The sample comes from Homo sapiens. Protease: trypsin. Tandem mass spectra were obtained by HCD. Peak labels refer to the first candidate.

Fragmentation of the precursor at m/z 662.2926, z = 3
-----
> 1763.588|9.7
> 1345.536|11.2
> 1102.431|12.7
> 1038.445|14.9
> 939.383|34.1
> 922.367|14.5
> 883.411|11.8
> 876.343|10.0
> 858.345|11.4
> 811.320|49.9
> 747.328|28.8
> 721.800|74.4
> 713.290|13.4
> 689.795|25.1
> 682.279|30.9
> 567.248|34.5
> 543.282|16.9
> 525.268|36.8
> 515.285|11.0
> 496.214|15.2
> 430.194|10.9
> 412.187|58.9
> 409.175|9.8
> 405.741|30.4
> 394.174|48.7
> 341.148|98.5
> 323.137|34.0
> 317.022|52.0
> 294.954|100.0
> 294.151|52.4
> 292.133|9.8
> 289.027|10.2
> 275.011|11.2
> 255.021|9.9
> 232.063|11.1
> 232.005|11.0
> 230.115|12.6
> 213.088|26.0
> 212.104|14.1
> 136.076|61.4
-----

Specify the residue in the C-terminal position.
Lysine (K).

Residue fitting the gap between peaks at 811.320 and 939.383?
Peak-to-peak difference 128.063; matches glutamine (Q), residue mass 128.059.

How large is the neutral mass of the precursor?
1983.856 Da, which is the difference m/z − 1.00728 multiplied by 3.

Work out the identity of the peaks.
294.151 y2
409.175 y3
496.214 y4
567.248 y5
682.279 y6
811.320 y7
939.383 y8
1102.431 y9
1345.536 y11
721.800 y12^2+
430.194 b5
543.282 b6
883.411 b9
922.367 y8-NH3
1038.445 y9-CH4SO
689.795 y12-CH4SO^2+
713.290 y12-NH3^2+
341.148 b4-H2O
412.187 b5-H2O
525.268 b6-H2O
230.115 a3
515.285 a6
213.088 PD internal
292.133 QY internal
136.076 immonium Y

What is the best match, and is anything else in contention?
EAGTALPDQYQEDASDM[+15.9949]K 99%

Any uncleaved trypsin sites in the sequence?
No.